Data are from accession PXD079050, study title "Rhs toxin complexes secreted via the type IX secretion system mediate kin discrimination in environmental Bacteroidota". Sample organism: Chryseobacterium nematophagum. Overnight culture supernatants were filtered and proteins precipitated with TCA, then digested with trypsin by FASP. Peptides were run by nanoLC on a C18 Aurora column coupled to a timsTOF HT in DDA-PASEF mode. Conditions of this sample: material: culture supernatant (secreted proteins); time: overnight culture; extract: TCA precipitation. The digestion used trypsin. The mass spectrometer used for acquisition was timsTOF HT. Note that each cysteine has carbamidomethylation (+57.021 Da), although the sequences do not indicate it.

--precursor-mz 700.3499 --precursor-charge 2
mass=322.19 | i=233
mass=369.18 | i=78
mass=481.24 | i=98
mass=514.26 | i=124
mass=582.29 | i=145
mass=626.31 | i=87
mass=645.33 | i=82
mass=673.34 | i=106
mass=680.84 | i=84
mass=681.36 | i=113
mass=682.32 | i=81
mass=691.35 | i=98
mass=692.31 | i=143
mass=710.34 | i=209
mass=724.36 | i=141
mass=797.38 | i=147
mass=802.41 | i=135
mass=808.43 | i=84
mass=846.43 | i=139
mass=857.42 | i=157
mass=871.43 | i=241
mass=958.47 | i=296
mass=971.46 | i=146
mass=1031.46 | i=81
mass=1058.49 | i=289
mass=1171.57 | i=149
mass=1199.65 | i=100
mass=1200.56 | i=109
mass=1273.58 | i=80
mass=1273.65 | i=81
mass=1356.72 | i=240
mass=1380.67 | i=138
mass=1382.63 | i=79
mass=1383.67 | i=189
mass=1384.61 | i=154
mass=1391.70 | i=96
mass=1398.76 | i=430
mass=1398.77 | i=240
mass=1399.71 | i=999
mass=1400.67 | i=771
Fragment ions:
  481.24 y4
  582.29 y5 +T
  710.34 y6 +Q
  857.42 y7 +F
  971.46 y8 +N
  1058.49 y9 +S
  1171.57 y10 +L
First choice: LDLSNFQTYNGK (prob. 99%)
PTMs: none; Chemical formula: C62H94N16O21; Theoretical neutral mass: 1398.6779 Da; Mass error: +5.2 ppm; Backbone bonds with an ion: 7 of 11; Precursor neutral mass: 1398.685 Da; Residues whose order the peaks leave open: L1-D2, Y9-K12